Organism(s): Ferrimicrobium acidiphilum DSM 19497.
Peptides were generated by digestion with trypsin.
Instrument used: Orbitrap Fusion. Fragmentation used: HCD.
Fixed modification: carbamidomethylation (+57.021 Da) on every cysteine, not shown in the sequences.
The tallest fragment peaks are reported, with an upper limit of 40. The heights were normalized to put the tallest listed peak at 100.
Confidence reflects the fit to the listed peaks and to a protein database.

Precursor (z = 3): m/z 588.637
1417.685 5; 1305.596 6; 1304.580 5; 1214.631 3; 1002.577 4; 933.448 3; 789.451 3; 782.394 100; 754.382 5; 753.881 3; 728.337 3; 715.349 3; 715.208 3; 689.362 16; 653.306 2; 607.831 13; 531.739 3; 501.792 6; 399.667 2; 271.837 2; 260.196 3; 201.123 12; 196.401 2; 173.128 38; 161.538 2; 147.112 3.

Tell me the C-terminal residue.
The residue is lysine (K).

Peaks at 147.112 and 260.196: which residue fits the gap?
Subtraction gives 113.084, which matches the residue mass of leucine or isoleucine (L/I) (113.084).

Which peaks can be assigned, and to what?
147.11 (y1), 173.13 (a2), 201.12 (b2), 260.20 (y2), 501.79 (y9++), 607.83 (y11++), 689.36 (y12++), 753.88 (y13++), 754.38 (y13++ isotope), 782.39 (y14++), 789.45 (y7), 1002.58 (y9)

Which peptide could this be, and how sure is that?
TVGEYPDGRPGEVFIK (secure, 99%)

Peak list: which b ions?
b2.

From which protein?
Vitamin B12-dependent ribonucleotide reductase (nrdJ, A0A0D8FYV7), residues 741 to 756.

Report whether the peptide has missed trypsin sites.
Zero missed sites.